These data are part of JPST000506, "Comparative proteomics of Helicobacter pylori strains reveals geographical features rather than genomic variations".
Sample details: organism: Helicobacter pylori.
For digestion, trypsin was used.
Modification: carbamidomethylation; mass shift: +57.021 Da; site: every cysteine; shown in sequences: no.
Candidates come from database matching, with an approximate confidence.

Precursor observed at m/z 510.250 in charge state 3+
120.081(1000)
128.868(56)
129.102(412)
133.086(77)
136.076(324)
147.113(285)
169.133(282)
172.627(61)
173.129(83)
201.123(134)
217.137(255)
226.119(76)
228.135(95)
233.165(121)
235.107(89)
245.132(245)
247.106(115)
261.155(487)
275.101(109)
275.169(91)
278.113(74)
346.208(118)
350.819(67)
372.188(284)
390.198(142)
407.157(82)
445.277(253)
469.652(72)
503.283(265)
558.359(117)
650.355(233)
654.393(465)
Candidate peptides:
- LMEYNLDFLENK, probability 0.99
Matched intensity: 64%; Bonds covered: 6 of 11; Protein: DNA gyrase subunit B (gyrB, P55992); Position in protein: 675-686; Organism: Helicobacter pylori; Precursor neutral mass: 1527.728 Da; Residues the ladder does not order: L1-M2, E3-D7
Explained peaks:
120.08  immonium F
129.10  y1-H2O
136.08  immonium Y
147.11  y1
217.14  a2
228.14  internal NL
245.13  b2
261.16  y2
278.11  internal YN
372.19  y3-H2O
390.20  y3
407.16  internal EYN
503.28  y4
650.36  y5